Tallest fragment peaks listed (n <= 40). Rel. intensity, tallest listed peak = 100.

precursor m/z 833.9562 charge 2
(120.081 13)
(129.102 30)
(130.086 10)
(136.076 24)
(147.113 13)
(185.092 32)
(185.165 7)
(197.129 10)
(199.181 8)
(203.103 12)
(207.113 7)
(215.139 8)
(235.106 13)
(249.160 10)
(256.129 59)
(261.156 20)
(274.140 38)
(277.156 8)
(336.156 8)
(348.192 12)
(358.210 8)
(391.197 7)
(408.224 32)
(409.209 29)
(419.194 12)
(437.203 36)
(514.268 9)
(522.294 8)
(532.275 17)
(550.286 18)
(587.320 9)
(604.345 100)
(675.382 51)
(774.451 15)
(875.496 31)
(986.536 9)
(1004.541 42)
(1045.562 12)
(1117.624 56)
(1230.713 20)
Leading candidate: TTAYIIETVAPVFNK
How sure: secure
Monoisotopic mass: 1665.8978 Da
Share of listed intensity explained: 95%
Cleavages seen: 12 of 14
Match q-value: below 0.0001
Measured neutral mass: 1665.898 Da
Stretches of unproven order: P11-V12
Fragment ions:
mz,ion
604.345,y5
256.129,b3-H2O
1117.624,y10
675.382,y6
1004.541,y9
274.140,b3
437.203,b4
185.092,b2-H2O
408.224,y3
875.496,y8
129.102,y1-H2O
409.209,a4
136.076,imm. Y
1230.713,y11
261.156,y2
550.286,b5
532.275,b5-H2O
774.451,y7
120.081,imm. F
147.113,y1
235.106,AY internal
1045.562,b10-H2O
203.103,b2
419.194,b4-H2O
348.192,AYI internal
249.160,YI-CO internal
130.086,y1-NH3
197.129,PV internal
587.320,y5-NH3
986.536,y9-H2O
522.294,a5
336.156,TAY internal
277.156,YI internal
391.197,y3-NH3
207.113,AY-CO internal

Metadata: Source species: Maribacter sp. MAR_2009_72. The sample: strain: MAR_2009_72 (DSM 29384); material: cells; medium: HaHa_100V with 0.3 g/L casamino acids; treatment: galactose; dose: 2 g/L; time: harvest at OD600 0.25. Digest: trypsin. Spectra were acquired by HCD fragmentation; the instrument was Q Exactive HF.